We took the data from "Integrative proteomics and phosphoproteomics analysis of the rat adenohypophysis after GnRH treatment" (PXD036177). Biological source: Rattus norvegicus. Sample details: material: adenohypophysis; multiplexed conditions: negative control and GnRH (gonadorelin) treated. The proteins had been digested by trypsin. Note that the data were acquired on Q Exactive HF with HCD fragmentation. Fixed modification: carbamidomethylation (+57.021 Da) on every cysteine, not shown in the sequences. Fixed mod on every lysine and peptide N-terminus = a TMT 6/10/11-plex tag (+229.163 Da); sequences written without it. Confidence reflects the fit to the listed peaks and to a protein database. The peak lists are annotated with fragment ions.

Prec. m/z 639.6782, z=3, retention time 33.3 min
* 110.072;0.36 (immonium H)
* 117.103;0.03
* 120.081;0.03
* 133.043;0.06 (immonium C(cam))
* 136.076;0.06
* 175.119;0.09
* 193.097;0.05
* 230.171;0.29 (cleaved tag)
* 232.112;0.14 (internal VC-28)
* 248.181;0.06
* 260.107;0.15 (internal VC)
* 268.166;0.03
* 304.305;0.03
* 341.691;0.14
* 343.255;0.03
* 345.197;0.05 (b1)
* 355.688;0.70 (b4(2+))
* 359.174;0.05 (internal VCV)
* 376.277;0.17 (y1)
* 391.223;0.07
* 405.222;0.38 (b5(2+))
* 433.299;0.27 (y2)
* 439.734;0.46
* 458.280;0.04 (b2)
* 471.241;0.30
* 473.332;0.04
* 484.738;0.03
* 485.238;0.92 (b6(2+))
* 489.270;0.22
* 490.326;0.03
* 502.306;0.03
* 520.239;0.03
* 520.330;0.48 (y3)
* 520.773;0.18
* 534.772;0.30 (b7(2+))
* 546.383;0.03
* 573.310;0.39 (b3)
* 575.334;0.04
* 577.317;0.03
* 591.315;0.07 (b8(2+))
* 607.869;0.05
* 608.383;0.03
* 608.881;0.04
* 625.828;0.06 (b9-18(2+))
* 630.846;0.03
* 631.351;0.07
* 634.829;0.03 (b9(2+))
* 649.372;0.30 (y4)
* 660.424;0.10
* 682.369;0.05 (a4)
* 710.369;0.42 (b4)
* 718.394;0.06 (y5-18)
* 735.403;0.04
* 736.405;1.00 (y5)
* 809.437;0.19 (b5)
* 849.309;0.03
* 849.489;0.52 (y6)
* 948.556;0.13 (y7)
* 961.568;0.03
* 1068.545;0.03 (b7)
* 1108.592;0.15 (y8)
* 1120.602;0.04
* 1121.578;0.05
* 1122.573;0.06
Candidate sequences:
#1 DLN(+0.98)HVCVISESGK: confident
Modifications: deamidation on N3; Elemental formula: C76[13C]8H139N19[15N]2O27S; Bond coverage: 12 of 12; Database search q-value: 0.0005; Neutral mass: 1916.013 Da; Order taken from the database: none